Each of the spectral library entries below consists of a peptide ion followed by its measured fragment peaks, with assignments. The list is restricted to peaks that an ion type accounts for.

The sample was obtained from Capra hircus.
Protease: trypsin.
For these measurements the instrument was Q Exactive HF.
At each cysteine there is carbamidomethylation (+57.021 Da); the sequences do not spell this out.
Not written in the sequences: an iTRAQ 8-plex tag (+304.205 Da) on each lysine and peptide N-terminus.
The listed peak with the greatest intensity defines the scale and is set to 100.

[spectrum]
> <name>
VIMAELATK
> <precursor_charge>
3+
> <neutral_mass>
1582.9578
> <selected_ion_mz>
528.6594
n	mz	Int.	ion
1	102.055	28	imm E
2	104.053	44	imm M
3	173.093	8	AT internal
4	175.090	5	MA-CO internal
5	201.087	15	AE internal
6	203.085	6	MA internal
7	276.685	5	y2++
8	303.200	7	y3-H2O++
9	305.209	21	intact tag
10	316.168	3	IMA internal
11	376.284	9	a1
12	404.277	100	b1
13	451.315	37	y1
14	489.369	4	a2
15	517.362	90	b2
16	552.361	33	y2
17	605.391	9	y3-H2O
18	620.403	9	a3
19	623.399	27	y3
20	648.402	51	b3
21	719.439	40	b4
22	736.487	5	y4
23	820.487	10	a5
24	848.478	52	b5
How sure: 99%

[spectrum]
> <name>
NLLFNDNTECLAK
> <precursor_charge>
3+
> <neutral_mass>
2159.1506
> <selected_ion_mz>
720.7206
n	mz	Int.	ion
1	102.055	15	imm E
2	133.043	31	imm C(cam)
3	305.208	34	intact tag
4	419.251	87	b1
5	451.314	73	y1
6	504.341	41	a2
7	522.352	62	y2
8	532.335	95	b2
9	617.426	16	a3
10	635.436	17	y3
11	645.420	100	b3
12	792.485	25	b4
13	795.465	19	y4
14	906.527	15	b5
15	1021.561	17	b6
16	1022.569	17	b6 isotope
How sure: 99%